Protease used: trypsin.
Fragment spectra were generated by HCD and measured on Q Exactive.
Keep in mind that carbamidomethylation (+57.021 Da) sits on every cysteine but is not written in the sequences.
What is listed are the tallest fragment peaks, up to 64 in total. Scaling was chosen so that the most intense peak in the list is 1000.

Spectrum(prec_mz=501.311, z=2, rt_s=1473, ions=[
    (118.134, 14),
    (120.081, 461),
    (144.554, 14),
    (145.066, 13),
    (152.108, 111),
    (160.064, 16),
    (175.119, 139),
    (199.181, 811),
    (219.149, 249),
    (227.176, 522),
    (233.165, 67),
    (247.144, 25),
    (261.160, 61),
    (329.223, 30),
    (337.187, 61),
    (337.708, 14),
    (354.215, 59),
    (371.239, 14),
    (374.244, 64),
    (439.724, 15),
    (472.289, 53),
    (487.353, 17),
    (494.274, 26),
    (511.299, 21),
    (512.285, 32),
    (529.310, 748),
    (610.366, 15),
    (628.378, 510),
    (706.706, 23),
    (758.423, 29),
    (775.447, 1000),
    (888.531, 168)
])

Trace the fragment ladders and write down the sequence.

Precursor neutral mass is 1000.607 Da (m/z 501.311, charge state 2+).

y series, reading in from the C-terminus, initial value water plus a proton (19.018):
y1 175.119: +156.101 = R
y 371.239: +196.120 = a gap that could be P + V
y 472.289: +101.050 = T
y 529.310: +57.021 = G
y 628.378: +99.068 = V
y 775.447: +147.069 = F
y 888.531: +113.084 = L/I
Delta mass, final y ion to intact peptide (MH+): 113.08 = L/I

Series: b; read from: N-terminus; start: a proton (1.007):
b2 227.176: +226.169 = possibly L/I + L/I
b3 374.244: +147.068 = F

These singly charged ions give only part of the sequence: LLFVGT[196.120]R. L = Leu or Ile.

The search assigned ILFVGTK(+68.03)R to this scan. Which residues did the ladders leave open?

K(+68.03) accounts for the 196.120 gap (calc. 196.121).
Peptide mass: 1000.607 Da (calculated).

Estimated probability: 0.99
Ions assigned: y(1) (175.119), y(2) (371.239), y(3) (472.289), y(4) (529.310), y(5) (628.378), y(6) (775.447), y(7) (888.531), b(2) (227.176), b(3) (374.244), y(2)-NH3 (354.215), y(4)-H2O (511.299), y(4)-NH3 (512.285), y(5)-H2O (610.366), y(6)-NH3 (758.423), a(2) (199.181), int. FV-CO (219.149), int. LF-CO (233.165), int. FV (247.144), int. LF (261.160), imm(F) (120.081)